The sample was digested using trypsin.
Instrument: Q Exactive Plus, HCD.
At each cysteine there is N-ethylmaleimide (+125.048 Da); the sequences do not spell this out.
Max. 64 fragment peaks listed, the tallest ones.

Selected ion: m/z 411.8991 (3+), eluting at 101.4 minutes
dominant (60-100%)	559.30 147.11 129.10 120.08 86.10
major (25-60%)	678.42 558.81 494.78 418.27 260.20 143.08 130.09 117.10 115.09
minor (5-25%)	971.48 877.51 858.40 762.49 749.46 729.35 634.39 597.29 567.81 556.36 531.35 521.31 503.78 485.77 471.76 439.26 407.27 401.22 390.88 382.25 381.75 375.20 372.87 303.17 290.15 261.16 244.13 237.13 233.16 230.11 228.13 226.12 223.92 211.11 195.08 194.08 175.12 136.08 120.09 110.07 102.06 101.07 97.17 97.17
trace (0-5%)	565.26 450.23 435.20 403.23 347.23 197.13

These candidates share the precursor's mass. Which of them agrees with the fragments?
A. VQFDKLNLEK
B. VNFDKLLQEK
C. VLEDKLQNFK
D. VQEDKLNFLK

It's D: VQEDKLNFLK.

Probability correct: 99%
Fragment ions:
mz,ion
86.10,imm L/I
101.07,imm Q
102.06,imm E
120.08,imm F
129.10,y1-18
130.09,y1-17
147.11,y1
211.11,b2-17
228.13,b2
244.13,DK internal
260.20,y2
261.16,y4^2+
375.20,LNF internal
381.75,y6^2+
407.27,y3
439.26,y7^2+
494.78,y8-18^2+
503.78,y8^2+
521.31,y4
558.81,y9-18^2+
559.30,y9-17^2+
567.81,y9^2+
634.39,y5
762.49,y6
877.51,y7
Looks chimeric with: AAFIASIK [z=2] - b2 143.08, b3 290.15, y3 347.23, b4 403.23, y4 418.27, y5 531.35, y6 678.42, y7 749.46